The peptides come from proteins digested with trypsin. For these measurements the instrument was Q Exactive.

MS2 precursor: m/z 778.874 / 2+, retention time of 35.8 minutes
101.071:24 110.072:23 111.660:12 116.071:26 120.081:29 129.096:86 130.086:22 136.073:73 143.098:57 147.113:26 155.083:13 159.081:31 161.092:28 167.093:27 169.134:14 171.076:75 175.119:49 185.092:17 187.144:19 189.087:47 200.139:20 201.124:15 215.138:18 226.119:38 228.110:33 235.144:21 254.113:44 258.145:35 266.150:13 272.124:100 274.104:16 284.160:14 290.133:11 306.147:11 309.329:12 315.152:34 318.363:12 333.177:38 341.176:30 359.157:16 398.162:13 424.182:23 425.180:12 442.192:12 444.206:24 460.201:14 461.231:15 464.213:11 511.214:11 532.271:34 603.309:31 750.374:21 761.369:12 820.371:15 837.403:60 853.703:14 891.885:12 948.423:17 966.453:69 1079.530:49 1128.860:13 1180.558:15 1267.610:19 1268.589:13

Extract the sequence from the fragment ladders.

The precursor, m/z 778.874 with charge state 2+, has neutral mass 1555.733 Da.

Here is the y series, read from the C-terminus and starting from water plus a proton (19.018):
y1 147.113: +128.095 = K
y2 333.177: +186.064 = E(+57.02)
y3 461.231: +128.054 = Q
y4 532.271: +71.040 = A
y5 603.309: +71.038 = A
y6 750.374: +147.065 = F
y7 837.403: +87.029 = S
y8 966.453: +129.050 = E
y9 1079.530: +113.077 = L/I
y11 1267.610: +188.080 = a gap, perhaps G + M, or S + T
MH+ minus the last y ion: 289.13 = residues left unassigned

Starting from a proton (1.007), the b series reads from the N-terminus:
b2 189.087: +188.080 = a gap, perhaps G + M, or S + T
b3 290.133: +101.046 = T

Sequence with mass gaps: [188.080 Da]T[188.080 Da]LESFAAQE(cam)K. Each L may be isoleucine.

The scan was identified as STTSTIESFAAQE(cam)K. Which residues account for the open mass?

ST weighs 188.080, for the gap of 188.080.
ST weighs 188.080, for the gap of 188.080.
Peptide mass: 1555.737 Da (calculated).

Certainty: 0.90
Peak identities:
m/z 147.11: y1
m/z 333.18: y2
m/z 461.23: y3
m/z 532.27: y4
m/z 603.31: y5
m/z 750.37: y6
m/z 837.40: y7
m/z 966.45: y8
m/z 1079.53: y9
m/z 1267.61: y11
m/z 189.09: b2
m/z 290.13: b3
m/z 130.09: y1-NH3
m/z 444.21: y3-NH3
m/z 820.37: y7-NH3
m/z 171.08: b2-H2O
m/z 272.12: b3-H2O
m/z 359.16: b4-H2O
m/z 460.20: b5-H2O
m/z 161.09: a2
m/z 187.14: int(TI-CO)
m/z 215.14: int(TI)
m/z 101.07: immonium Q
m/z 120.08: immonium F